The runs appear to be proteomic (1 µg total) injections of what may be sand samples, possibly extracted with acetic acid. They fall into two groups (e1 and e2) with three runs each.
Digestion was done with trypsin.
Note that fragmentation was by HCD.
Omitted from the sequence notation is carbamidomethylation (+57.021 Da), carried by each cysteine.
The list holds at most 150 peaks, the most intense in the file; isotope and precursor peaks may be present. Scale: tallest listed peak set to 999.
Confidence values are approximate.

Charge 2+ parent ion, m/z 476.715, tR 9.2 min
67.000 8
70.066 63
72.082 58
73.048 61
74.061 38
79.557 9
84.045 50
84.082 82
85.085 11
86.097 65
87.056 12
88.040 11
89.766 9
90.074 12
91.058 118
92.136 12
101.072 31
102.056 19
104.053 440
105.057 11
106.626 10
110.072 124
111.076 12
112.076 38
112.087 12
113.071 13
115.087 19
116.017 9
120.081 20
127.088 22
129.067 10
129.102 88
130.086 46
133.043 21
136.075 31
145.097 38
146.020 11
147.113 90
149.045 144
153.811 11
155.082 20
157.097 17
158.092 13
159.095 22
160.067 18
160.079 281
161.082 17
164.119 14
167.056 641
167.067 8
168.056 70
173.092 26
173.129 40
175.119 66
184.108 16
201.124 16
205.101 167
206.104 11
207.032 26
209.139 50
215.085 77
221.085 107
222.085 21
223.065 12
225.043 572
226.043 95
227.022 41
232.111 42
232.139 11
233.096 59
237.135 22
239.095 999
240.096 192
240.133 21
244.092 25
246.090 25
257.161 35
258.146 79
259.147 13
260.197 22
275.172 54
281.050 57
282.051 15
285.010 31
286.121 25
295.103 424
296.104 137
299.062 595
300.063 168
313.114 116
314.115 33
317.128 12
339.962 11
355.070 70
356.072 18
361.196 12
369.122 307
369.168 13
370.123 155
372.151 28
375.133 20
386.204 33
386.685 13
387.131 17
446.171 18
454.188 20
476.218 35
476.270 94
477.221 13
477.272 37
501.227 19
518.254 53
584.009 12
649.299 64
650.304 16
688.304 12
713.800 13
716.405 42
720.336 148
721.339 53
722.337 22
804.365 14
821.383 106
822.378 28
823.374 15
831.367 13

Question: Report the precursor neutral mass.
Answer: M = (m/z − 1.00728) × 2 = 951.415 Da.

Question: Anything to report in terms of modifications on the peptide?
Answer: No, none.

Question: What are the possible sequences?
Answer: MTAMNEQK - 0.99

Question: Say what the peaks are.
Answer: [(74.061, "T immonium"), (84.045, "E-H2O immonium"), (84.082, "K-NH3 immonium"), (85.085, "K-NH3 immonium M+1"), (87.056, "N immonium"), (101.072, "Q immonium"), (102.056, "E immonium"), (104.053, "M immonium"), (105.057, "M immonium M+1"), (129.102, "y1-H2O"), (130.086, "y1-NH3"), (147.113, "y1"), (205.101, "a2"), (206.104, "a2 M+1"), (215.085, "b2-H2O"), (233.096, "b2"), (257.161, "y2-H2O"), (258.146, "y2-NH3"), (259.147, "y2-NH3 M+1"), (275.172, "y2"), (286.121, "b3-H2O"), (386.204, "y3-H2O"), (501.227, "y4-NH3"), (518.254, "y4"), (649.299, "y5"), (650.304, "y5 M+1"), (720.336, "y6"), (721.339, "y6 M+1"), (722.337, "y6 M+2"), (821.383, "y7")]

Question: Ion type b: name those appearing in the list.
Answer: b2.